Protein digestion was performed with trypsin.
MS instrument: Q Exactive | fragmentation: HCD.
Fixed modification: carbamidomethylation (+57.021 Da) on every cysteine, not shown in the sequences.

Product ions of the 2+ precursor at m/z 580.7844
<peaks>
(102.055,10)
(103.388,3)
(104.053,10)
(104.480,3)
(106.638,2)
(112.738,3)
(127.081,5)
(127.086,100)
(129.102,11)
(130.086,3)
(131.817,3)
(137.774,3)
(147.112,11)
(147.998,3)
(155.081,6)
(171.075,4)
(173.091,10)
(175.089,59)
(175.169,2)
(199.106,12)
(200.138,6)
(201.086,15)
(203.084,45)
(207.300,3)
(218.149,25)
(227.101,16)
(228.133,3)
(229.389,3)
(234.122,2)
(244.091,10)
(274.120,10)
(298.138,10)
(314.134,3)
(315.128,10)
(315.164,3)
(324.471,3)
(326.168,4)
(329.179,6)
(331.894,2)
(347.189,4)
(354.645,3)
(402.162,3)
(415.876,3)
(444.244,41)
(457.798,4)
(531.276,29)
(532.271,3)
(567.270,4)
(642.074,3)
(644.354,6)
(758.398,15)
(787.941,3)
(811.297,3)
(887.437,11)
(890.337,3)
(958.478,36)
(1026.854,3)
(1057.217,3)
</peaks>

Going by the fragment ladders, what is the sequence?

Precursor m/z = 580.7844, charge = 2+, neutral mass = 1159.554 Da.

Reading the y ions from the C-terminus, with water plus a proton (19.018) as the start:
y1 147.112: +128.094 = K
y2 218.149: +71.037 = A
y3 347.189: +129.040 = E
y4 444.244: +97.055 = P
y5 531.276: +87.032 = S
y6 644.354: +113.078 = L/I
y7 758.398: +114.044 = N
y8 887.437: +129.039 = E
y9 958.478: +71.041 = A
The last y ion falls 202.08 short of MH+, which corresponds to a gap that fits A + M, or T + T (order open)

b series, N-terminal end first, starting from the mass of a proton (1.007):
b2 203.084: +202.077 = a gap that fits A + M, or D + S, or T + T (order open)
b3 274.120: +71.036 = A

That gives [202.077 Da]AENLSPEAK; these steps do not settle the rest. Mass does not tell L from I, so L stands for either.

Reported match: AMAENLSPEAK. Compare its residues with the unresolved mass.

- AM: calculated 202.078, observed 202.077
Whole peptide: calculated 1159.554 Da, measured 1159.554.

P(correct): 99%
Assigned peaks: 147.11 is y1 | 218.15 is y2 | 347.19 is y3 | 444.24 is y4 | 531.28 is y5 | 644.35 is y6 | 758.40 is y7 | 887.44 is y8 | 958.48 is y9 | 203.08 is b2 | 274.12 is b3 | 129.10 is y1-H2O | 130.09 is y1-NH3 | 200.14 is y2-H2O | 329.18 is y3-H2O | 175.09 is a2 | 173.09 is int AE-CO | 199.11 is int PE-CO | 201.09 is int AE | 227.10 is int PE | 228.13 is int NL | 244.09 is int EN | 298.14 is int PEA | 314.13 is int SPE | 315.13 is int AEN | 315.16 is int NLS | 102.06 is immonium E | 104.05 is immonium M